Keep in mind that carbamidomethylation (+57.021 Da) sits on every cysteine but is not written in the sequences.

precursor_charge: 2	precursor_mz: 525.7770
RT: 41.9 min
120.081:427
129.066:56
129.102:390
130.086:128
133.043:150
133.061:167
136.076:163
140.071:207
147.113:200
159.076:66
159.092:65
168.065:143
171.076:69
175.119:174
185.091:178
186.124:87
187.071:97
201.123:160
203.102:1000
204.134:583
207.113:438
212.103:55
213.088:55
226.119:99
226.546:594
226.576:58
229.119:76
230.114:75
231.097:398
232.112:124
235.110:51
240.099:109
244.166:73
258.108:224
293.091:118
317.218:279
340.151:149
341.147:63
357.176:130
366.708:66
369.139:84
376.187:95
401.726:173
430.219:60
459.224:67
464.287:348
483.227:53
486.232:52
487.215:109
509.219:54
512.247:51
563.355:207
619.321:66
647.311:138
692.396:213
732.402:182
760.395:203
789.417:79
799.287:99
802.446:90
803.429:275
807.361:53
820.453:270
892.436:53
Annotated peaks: 147.113 y1 +K | 204.134 y2 +G | 317.218 y3 +L | 464.287 y4 +F | 563.355 y5 +V | 692.396 y6 +E | 820.453 y7 +Q | 231.097 b2 +TE | 129.102 y1-H2O | 130.086 y1-NH3 | 186.124 y2-H2O | 802.446 y7-H2O | 803.429 y7-NH3 | 401.726 y7-H2O^2 | 213.088 b2-H2O | 341.147 b3-H2O | 203.102 a2 | 201.123 int. EV-CO | 229.119 int. EV | 230.114 int. EQ-CO | 240.099 int. EQ-H2O | 258.108 int. EQ | 357.176 int. QEV | 376.187 int. EVF | 120.081 imm F
Top hit: TEQEVFLGK
Match confidence: 99%
Other possibilities: -
Formula: C47H75N11O16
Calculated monoisotopic mass: 1049.5393 Da
Precursor error: +0.1 ppm
Protein match: ATP-dependent zinc metalloprotease FtsH (ftsH, H9UAJ7)
Residues: 528-536
Protein's organism: Fervidobacterium pennivorans
Observed mass: 1049.539 Da
Residues the ladder does not order: T1-E2

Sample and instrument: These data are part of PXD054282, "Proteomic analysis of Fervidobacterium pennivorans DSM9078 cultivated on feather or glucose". The specimen is from Fervidobacterium pennivorans DSM 9078. Digestion of the proteins employed trypsin. The mass spectrometer used for acquisition was Orbitrap Exploris 480.